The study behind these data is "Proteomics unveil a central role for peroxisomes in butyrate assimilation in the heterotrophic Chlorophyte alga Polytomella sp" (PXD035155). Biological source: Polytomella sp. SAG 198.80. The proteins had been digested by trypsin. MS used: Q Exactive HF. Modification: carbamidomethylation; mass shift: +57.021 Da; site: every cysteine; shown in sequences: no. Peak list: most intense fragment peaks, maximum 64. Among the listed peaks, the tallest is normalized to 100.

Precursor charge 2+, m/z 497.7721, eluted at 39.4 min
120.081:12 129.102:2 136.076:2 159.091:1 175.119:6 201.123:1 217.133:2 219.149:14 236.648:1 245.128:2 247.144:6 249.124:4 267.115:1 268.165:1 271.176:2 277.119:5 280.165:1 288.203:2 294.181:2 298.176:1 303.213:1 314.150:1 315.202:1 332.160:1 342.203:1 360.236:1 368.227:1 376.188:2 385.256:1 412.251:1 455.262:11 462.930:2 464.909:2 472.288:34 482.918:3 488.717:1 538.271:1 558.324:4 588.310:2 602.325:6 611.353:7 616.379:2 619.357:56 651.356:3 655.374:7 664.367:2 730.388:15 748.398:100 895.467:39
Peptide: VFEFPSLR (0.99)
Elemental formula: C48H71N11O12
Calculated monoisotopic mass: 993.5284 Da
Mass error: +1.3 ppm
Precursor neutral mass: 993.530 Da
Order not fixed by the main ion series: P5-S6
Annotation: 175.12 y1, 288.20 y2, 472.29 y4, 236.65 y4^2, 619.36 y5, 748.40 y6, 895.47 y7, 247.14 b2, 376.19 b3, 271.18 y2-17, 455.26 y4-17, 602.33 y5-17, 730.39 y6-18, 219.15 a2, 201.12 SL internal, 217.13 FP-28 internal, 245.13 FP internal, 249.12 FE-28 internal, 277.12 FE internal, 280.17 PSL-18 internal, 298.18 PSL internal, 314.15 FPS-18 internal, 332.16 FPS internal, 120.08 imm. F